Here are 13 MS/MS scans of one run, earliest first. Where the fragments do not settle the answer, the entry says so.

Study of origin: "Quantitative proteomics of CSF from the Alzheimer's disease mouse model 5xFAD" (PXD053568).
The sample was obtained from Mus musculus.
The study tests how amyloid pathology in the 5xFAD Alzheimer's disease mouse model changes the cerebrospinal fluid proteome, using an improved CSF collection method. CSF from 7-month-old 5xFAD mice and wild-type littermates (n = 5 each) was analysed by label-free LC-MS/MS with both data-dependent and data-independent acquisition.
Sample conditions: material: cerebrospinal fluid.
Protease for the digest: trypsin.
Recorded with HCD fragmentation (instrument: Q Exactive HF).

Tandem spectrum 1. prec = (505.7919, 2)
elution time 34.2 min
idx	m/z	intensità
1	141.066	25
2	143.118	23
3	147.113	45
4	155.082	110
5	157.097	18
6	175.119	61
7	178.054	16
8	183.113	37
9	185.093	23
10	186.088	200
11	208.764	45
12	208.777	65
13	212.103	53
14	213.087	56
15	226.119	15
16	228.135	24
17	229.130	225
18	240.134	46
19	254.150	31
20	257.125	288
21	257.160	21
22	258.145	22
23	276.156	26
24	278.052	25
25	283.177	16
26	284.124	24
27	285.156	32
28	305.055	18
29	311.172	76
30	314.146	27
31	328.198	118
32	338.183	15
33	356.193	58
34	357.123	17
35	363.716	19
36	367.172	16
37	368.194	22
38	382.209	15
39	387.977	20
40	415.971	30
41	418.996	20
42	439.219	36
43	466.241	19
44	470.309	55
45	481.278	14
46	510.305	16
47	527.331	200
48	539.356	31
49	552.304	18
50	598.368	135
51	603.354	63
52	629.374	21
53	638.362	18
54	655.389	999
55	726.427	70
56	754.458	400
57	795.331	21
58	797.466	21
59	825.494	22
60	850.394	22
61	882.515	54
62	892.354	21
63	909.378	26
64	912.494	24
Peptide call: GAGAVGAGPVVR (0.99)
Formula: C43H75N15O13; From protein: Insulin-like growth factor-binding protein 3 (Igfbp3, P47878); Observed mass: 1009.569 Da
Peak annotations:
- internal GP, 155.082
- internal VG, 157.097
- y1, 175.119
- b3, 186.088
- internal AGP, 226.119
- internal GAV, 228.135
- a4, 229.130
- internal GPV, 254.150
- b4, 257.125
- y2-NH3, 257.160
- internal GAVG, 285.156
- y7^2+, 328.198
- b5-H2O, 338.183
- b5, 356.193
- b7-H2O, 466.241
- y4, 470.309
- y5-NH3, 510.305
- y5, 527.331
- y6, 598.368
- y7-NH3, 638.362
- y7, 655.389
- y8, 754.458
- y9, 825.494
- y10, 882.515

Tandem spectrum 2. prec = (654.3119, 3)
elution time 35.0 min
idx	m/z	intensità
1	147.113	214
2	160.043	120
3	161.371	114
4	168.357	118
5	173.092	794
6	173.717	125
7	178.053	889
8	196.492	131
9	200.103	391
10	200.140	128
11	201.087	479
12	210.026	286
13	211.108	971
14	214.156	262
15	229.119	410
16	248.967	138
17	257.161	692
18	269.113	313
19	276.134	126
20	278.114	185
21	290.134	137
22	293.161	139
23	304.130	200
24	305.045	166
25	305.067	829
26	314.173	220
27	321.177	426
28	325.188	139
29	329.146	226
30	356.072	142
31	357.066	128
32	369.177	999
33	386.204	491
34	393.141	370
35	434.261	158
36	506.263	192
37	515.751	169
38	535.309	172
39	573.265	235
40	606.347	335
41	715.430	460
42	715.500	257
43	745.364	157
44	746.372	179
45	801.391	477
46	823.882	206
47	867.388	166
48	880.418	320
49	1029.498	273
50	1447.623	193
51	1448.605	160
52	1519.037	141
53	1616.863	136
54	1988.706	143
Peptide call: AELAKYM(ox)C(cam)ENQATISSK picked at isotope +1 (0.99)
Formula: C81H134N22O30S2; From protein: Albumin (Alb, P07724); Observed mass: 1959.914 Da (M+1 peak)
Peak annotations:
- y1, 147.113
- a2, 173.092
- b2, 201.087
- b3, 314.173
- y3, 321.177
- y4, 434.261
- y5, 535.309
- y6, 606.347
- y14^2+, 823.882
- y15^2+, 880.418
- y12, 1447.623

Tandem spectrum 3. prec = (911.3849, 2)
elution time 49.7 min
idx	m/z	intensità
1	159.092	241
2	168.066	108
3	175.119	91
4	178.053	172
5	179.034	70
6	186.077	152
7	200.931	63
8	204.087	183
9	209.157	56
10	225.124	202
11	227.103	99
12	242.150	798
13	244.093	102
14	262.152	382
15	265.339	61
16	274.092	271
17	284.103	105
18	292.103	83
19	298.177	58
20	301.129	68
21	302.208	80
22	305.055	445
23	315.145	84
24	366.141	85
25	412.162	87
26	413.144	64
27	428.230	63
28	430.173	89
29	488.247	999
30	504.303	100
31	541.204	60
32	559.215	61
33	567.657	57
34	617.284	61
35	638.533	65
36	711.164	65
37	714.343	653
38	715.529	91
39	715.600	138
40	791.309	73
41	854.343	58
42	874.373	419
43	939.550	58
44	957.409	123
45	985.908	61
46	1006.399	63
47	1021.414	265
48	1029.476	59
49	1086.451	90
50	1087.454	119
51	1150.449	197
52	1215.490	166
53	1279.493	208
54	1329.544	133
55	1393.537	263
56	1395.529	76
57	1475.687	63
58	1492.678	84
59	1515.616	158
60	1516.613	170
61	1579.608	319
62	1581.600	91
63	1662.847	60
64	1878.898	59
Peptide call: IQWNEEM(ox)C(cam)PEPESR picked at isotope +1 (0.99)
Formula: C75H113N21O28S2; From protein: Protein shisa-5 (Shisa5, Q9D7I0); Observed mass: 1820.755 Da (M+1 peak)
Peak annotations:
- imm W, 159.092
- y1, 175.119
- b2-NH3, 225.124
- internal PE, 227.103
- b2, 242.150
- internal NE, 244.093
- y2, 262.152
- internal WN, 301.129
- internal QW, 315.145
- internal WNE-H2O, 412.162
- b3, 428.230
- internal WNE, 430.173
- y4, 488.247
- internal WNEE, 559.215
- y5, 617.284
- y6, 714.343
- y13^2+, 854.343
- y7, 874.373
- y8-CH4SO, 957.409
- y8, 1021.414
- y9-CH4SO, 1086.451
- y9-CH4SO iso1, 1087.454
- y9, 1150.449
- y10-CH4SO, 1215.490
- y10, 1279.493
- y11-CH4SO, 1329.544
- y11, 1393.537
- y12-CH4SO, 1515.616
- y12-CH4SO iso1, 1516.613
- y12, 1579.608

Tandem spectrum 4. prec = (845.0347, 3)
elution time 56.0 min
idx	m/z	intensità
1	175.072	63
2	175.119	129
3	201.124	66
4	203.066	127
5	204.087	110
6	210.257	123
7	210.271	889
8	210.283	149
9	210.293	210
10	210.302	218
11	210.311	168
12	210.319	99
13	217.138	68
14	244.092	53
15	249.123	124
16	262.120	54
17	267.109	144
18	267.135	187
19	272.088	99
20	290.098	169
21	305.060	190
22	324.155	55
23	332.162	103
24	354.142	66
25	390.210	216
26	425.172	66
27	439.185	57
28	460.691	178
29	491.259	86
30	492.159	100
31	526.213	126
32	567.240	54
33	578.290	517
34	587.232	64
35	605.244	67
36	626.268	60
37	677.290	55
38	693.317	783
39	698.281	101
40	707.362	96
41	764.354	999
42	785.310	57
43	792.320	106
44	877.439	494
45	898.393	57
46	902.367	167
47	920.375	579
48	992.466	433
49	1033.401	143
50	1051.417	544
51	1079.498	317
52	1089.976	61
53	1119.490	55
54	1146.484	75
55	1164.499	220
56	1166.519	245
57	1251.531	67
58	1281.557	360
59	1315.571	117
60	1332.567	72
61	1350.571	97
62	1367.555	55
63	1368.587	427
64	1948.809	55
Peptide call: EHSPPEDGAMLSDSSDLADSTSGAR picked at isotope +1 (0.99)
Formula: C100H158N30O45S; From protein: Protein HEG homolog 1 (Heg1, A0A338P6D4); Observed mass: 2532.082 Da (M+1 peak)
Peak annotations:
- internal SS, 175.072
- y1, 175.119
- internal LS, 201.124
- internal SD, 203.066
- internal DGA, 244.092
- b2, 267.109
- internal SDS-H2O, 272.088
- internal SDS, 290.098
- internal PPE, 324.155
- internal MLS, 332.162
- b3, 354.142
- y4, 390.210
- b8^2+, 425.172
- internal PPED, 439.185
- b9^2+, 460.691
- y5, 491.259
- b10^2+, 526.213
- internal PPEDGA, 567.240
- y6, 578.290
- b12^2+, 626.268
- b6, 677.290
- y7, 693.317
- y8, 764.354
- b7, 792.320
- y9, 877.439
- b9-H2O, 902.367
- b9, 920.375
- y10, 992.466
- b10-H2O, 1033.401
- b10, 1051.417
- y11, 1079.498
- y22^2+, 1089.976
- b11-H2O, 1146.484
- b11, 1164.499
- y12, 1166.519
- b12, 1251.531
- y13, 1281.557
- y14-H2O, 1350.571
- y14, 1368.587

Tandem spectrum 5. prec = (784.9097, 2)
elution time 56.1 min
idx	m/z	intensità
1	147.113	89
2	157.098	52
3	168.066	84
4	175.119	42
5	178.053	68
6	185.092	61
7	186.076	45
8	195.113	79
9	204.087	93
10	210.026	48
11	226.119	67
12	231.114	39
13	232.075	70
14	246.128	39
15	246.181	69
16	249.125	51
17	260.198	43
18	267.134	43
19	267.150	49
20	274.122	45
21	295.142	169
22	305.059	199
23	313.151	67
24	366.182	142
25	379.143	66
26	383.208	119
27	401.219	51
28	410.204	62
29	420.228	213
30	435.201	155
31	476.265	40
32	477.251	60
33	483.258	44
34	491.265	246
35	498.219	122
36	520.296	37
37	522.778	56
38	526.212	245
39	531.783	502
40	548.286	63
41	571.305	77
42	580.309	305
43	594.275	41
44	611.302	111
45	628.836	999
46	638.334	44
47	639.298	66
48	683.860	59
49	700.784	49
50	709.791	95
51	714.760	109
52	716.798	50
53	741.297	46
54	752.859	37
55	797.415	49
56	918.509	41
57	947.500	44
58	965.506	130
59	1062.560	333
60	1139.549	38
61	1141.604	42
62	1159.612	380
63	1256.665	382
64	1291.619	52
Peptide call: SPQPPPPAPARDELP (0.90)
Formula: C70H109N19O22; From protein: Neurosecretory protein VGF (Vgf, Q0VGU4); Observed mass: 1567.805 Da
Peak annotations:
- a2, 157.098
- b2, 185.092
- internal PP, 195.113
- internal PQ, 226.119
- b3-H2O, 295.142
- b3, 313.151
- b4, 410.204
- internal PQPP, 420.228
- y9^2+, 483.258
- y10-H2O^2+, 522.778
- y10^2+, 531.783
- y11-H2O^2+, 571.305
- y11^2+, 580.309
- y12^2+, 628.836
- y13-H2O^2+, 683.860
- y7, 797.415
- y9-H2O, 947.500
- y9, 965.506
- y10, 1062.560
- y11-H2O, 1141.604
- y11, 1159.612
- y12, 1256.665

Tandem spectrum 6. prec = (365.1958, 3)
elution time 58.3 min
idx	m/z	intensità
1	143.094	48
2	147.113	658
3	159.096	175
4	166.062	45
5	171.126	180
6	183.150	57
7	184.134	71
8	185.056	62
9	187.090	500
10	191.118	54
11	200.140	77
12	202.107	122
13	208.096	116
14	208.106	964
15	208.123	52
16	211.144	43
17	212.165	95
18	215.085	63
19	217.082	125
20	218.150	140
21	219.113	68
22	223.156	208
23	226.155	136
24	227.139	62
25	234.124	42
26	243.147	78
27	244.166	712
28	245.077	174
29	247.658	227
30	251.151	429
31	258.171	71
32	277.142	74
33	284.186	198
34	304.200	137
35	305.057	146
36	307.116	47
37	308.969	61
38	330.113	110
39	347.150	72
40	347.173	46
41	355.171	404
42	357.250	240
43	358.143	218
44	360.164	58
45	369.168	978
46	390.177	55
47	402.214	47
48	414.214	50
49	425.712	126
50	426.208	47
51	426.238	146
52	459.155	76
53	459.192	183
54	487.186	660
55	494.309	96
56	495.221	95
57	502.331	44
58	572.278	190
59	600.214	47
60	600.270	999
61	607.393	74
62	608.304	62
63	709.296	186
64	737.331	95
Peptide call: M(ox)ID(-h2o)ELHLPK (0.70) or M(ox)IDE(-h2o)LHLPK (0.15)
Positional isomers that this scan does not fully resolve.
From protein: Serine protease inhibitor A3N (Serpina3n, Q91WP6); Observed mass: 1092.566 Da
Peak annotations for the first candidate:
- y1, 147.113
- internal LP-CO, 183.150
- internal LP, 211.144
- internal LH-CO, 223.156
- y2-H2O, 226.155
- y2-NH3, 227.139
- y2, 244.166
- y4^2+, 247.658
- internal LH, 251.151
- y5^2+, 304.200
- y3, 357.250
- b3, 358.143
- b6-H2O^2+, 360.164
- b6^2+, 369.168
- b7^2+, 425.712
- a4, 459.192
- b4, 487.186
- y4, 494.309
- a5, 572.278
- b5, 600.270
- y5, 607.393
- b6, 737.331

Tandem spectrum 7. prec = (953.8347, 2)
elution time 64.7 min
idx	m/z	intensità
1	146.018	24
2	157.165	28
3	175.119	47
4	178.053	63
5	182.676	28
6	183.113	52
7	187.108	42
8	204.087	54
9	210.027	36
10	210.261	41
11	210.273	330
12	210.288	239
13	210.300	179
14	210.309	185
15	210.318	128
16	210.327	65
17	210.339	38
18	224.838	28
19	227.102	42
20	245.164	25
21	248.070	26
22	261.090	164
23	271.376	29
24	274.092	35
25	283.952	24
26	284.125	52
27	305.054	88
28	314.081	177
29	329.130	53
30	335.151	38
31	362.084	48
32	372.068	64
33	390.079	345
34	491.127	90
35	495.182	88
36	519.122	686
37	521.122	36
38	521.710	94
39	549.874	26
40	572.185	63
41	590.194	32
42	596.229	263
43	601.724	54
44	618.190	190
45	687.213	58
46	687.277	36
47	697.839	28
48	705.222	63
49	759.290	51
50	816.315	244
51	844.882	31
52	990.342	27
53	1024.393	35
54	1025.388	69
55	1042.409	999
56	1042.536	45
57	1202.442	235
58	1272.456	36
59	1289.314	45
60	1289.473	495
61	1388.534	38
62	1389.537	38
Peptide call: C(pyrocam)DMEVSC(cam)PEGYTC(cam)C(cam)R (0.70)
Observed mass: 1905.655 Da
Peak annotations:
- y1, 175.119
- internal VS, 187.108
- internal PE, 227.102
- internal SC(cam), 248.070
- internal ME, 261.090
- internal PEG, 284.125
- y2, 335.151
- a3, 362.084
- b3-H2O, 372.068
- b3, 390.079
- a4, 491.127
- y3, 495.182
- b4, 519.122
- y8^2+, 521.710
- a5, 590.194
- y4, 596.229
- y9^2+, 601.724
- b5, 618.190
- b6-H2O, 687.213
- b6, 705.222
- y5, 759.290
- y6, 816.315
- y8-H2O, 1024.393
- y8-NH3, 1025.388
- y8, 1042.409
- y9, 1202.442
- y10-NH3, 1272.456
- y10, 1289.473
- y11, 1388.534
- y11 iso1, 1389.537

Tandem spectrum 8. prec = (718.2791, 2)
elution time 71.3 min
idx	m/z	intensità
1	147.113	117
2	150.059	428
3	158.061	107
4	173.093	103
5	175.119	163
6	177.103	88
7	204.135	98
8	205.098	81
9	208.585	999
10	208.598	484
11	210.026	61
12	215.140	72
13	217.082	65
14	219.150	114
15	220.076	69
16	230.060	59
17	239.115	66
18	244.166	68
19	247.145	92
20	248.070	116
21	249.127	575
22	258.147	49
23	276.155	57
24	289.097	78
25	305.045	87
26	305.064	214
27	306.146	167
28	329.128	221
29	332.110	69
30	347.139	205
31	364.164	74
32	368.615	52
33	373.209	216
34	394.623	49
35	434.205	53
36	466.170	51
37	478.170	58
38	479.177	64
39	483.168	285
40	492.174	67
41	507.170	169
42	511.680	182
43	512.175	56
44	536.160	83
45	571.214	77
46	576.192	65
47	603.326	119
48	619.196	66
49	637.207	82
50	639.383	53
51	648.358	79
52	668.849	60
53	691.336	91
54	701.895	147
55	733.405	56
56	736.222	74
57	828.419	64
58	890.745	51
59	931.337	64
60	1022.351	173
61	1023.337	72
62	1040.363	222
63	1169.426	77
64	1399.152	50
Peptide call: C(cam)SVC(cam)SC(cam)QTGFVM (0.99)
Formula: C56H90N16O20S4; From protein: Protein kinase C-binding protein NELL2 (Nell2, Q61220); Observed mass: 1434.544 Da
Peak annotations:
- y1, 150.059
- a2, 220.076
- b2-H2O, 230.060
- b2, 248.070
- y2, 249.127
- internal TGF, 306.146
- b3-H2O, 329.128
- b3, 347.139
- internal QTGF, 434.205
- a4, 479.177
- b4, 507.170
- internal C(cam)SC(cam)Q, 536.160
- b5-H2O, 576.192
- b6-H2O, 736.222
- b9-H2O, 1022.351
- b9-NH3, 1023.337
- b9, 1040.363
- b10-H2O, 1169.426

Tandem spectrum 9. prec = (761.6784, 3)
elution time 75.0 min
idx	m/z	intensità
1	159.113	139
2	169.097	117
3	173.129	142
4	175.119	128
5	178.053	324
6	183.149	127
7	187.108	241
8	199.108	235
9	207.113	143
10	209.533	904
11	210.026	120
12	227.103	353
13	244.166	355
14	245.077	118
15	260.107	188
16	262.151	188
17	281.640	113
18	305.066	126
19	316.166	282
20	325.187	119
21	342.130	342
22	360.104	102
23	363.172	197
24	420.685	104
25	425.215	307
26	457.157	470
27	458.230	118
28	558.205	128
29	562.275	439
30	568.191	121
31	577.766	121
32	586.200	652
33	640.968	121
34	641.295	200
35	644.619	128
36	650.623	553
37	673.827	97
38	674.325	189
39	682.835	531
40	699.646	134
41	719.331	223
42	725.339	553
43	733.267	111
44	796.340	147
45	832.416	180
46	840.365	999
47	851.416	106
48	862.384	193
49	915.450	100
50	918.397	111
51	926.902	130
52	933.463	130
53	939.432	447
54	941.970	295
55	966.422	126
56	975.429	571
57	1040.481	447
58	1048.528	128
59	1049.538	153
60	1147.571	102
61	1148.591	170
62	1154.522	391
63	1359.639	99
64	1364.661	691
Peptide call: VSFPEDDEPLNTVDYHYSR (0.99)
Formula: C101H143N25O36; From protein: Semaphorin-6D (Sema6d, Q76KF0); Observed mass: 2282.013 Da
Peak annotations:
- a2, 159.113
- b2-H2O, 169.097
- y1, 175.119
- b2, 187.108
- internal PE-CO, 199.108
- internal PE, 227.103
- internal ED, 245.077
- y2, 262.151
- y4^2+, 281.640
- b3-H2O, 316.166
- internal PLN, 325.187
- internal PED, 342.130
- internal EDD, 360.104
- y5^2+, 363.172
- y6^2+, 420.685
- y3, 425.215
- internal PEDD, 457.157
- y4, 562.275
- y9^2+, 577.766
- internal PEDDE, 586.200
- y16^3+, 650.623
- y11-H2O^2+, 673.827
- y11-NH3^2+, 674.325
- y11^2+, 682.835
- y17^3+, 699.646
- y5, 725.339
- y6, 840.365
- y14^2+, 862.384
- y15-NH3^2+, 918.397
- y15^2+, 926.902
- y7, 939.432
- y16-H2O^2+, 966.422
- y16^2+, 975.429
- y8, 1040.481
- y9, 1154.522
- y11, 1364.661

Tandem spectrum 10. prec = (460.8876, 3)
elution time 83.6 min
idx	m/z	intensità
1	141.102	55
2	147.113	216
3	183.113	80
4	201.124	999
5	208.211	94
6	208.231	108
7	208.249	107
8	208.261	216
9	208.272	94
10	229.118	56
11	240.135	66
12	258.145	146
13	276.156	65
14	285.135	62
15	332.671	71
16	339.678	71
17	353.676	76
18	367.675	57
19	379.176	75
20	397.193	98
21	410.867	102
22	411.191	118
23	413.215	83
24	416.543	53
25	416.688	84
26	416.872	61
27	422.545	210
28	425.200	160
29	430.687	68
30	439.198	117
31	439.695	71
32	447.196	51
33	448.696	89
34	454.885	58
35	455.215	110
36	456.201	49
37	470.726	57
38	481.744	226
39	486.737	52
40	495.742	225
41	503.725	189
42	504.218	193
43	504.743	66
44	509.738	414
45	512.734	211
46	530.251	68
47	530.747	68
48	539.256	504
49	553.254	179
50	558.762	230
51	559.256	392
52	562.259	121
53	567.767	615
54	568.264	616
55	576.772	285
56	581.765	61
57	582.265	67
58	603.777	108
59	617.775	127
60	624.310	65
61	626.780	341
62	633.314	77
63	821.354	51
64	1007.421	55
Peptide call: DLQILAEFHEK + a calcium ion in place of two protons (+37.947 Da) (site open) (0.90)
Observed mass: 1379.641 Da
Peak annotations:
- y1, 147.113
- a2, 201.124
- b2, 229.118
- y2-H2O, 258.145
- y2, 276.156
- internal FH, 285.135
- y3, 413.215
- y10^3+, 422.545
- y7-H2O^2+, 447.196
- precursor-H2O^3+, 454.885
- precursor-NH3^3+, 455.215
- y7^2+, 456.201
- b9^2+, 553.254
- y9-H2O^2+, 567.767
- y9-NH3^2+, 568.264
- y9^2+, 576.772
- b10^2+, 617.775
- y10-H2O^2+, 624.310
- y10^2+, 633.314

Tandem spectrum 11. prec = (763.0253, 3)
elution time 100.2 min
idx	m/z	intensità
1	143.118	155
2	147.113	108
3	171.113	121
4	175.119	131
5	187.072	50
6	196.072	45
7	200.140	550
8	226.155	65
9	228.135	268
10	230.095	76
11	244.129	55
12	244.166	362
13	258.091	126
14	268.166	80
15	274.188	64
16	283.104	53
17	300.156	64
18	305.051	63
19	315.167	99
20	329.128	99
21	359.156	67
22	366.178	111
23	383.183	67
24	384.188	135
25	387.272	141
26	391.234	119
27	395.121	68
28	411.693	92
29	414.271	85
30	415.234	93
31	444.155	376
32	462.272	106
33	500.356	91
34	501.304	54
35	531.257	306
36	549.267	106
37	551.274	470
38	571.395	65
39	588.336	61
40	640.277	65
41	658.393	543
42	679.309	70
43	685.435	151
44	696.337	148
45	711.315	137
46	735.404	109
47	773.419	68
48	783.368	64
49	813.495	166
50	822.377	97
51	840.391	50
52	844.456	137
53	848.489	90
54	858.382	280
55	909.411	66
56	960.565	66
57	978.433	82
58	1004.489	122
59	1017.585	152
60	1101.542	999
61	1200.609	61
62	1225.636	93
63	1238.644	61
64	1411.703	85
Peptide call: (cam)-AVSSFFSGSC(cam)VPC(cam)ADPVAFPK (0.70)
Observed mass: 2286.054 Da
Peak annotations:
- internal VA-CO, 143.118
- y1, 147.113
- internal VA, 171.113
- internal AD, 187.072
- a2, 200.140
- y2-H2O, 226.155
- b2, 228.135
- internal PC(cam)-CO, 230.095
- y2, 244.166
- internal PC(cam), 258.091
- internal PVA, 268.166
- b3, 315.167
- internal PC(cam)A, 329.128
- b4-H2O, 384.188
- y3, 391.234
- internal PVAF, 415.234
- internal PC(cam)AD, 444.155
- y4, 462.272
- b5-H2O, 531.257
- b5, 549.267
- y10^2+, 551.274
- internal PC(cam)ADPV, 640.277
- y6, 658.393
- b6, 696.337
- y7, 773.419
- b7, 783.368
- b8-H2O, 822.377
- b8, 840.391
- y8, 844.456
- b9-H2O, 909.411
- y18-NH3^2+, 978.433
- y9, 1004.489
- y10, 1101.542
- y11, 1200.609

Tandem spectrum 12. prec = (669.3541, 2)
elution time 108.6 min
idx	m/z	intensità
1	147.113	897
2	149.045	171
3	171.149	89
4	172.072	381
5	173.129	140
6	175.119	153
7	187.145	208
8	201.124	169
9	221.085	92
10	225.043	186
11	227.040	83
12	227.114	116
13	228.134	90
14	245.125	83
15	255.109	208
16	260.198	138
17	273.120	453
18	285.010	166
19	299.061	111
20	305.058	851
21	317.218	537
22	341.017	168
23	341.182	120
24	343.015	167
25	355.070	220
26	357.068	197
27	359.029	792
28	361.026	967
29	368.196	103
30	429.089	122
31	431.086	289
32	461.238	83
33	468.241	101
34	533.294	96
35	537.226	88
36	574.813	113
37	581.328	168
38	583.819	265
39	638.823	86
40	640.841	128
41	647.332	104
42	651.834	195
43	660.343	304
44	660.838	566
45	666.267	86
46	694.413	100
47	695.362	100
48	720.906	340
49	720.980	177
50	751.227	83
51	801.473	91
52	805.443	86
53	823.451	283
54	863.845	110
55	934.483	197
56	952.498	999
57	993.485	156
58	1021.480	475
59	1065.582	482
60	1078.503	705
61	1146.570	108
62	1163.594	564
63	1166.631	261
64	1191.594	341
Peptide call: GNTLEEILEGLK plus a sodium ion in place of a proton (+21.982 Da), site not determined (0.90)
Observed mass: 1336.694 Da
Peak annotations:
- y1, 147.113
- b2, 172.072
- a3, 245.125
- b3-H2O, 255.109
- y2, 260.198
- b3, 273.120
- y3, 317.218
- b4-H2O, 368.196
- y4, 468.241
- y9^2+, 533.294
- y10-H2O^2+, 574.813
- y5, 581.328
- y10^2+, 583.819
- y11^2+, 640.841
- precursor-H2O^2+, 660.343
- precursor-NH3^2+, 660.838
- y6, 694.413
- y7-H2O, 805.443
- y7, 823.451
- y8-H2O, 934.483
- y8, 952.498
- a9, 993.485
- b9, 1021.480
- y9, 1065.582
- b10, 1078.503
- a11, 1163.594
- y10, 1166.631
- b11, 1191.594

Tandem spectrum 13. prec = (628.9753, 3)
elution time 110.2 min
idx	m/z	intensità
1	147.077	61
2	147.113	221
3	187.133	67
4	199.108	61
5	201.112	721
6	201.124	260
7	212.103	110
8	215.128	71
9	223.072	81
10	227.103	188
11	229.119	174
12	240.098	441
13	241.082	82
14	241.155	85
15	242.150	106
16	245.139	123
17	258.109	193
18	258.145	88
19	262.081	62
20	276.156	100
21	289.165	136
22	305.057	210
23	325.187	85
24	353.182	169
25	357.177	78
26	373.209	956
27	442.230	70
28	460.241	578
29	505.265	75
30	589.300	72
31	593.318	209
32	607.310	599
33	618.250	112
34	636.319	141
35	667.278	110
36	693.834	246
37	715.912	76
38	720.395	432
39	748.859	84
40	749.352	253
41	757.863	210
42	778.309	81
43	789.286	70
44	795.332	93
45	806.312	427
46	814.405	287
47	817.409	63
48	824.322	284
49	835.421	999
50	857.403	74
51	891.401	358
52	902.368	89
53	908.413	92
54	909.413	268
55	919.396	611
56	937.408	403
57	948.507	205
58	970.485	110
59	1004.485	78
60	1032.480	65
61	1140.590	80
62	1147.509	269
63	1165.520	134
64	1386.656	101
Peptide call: unidentified
Observed mass: 1883.904 Da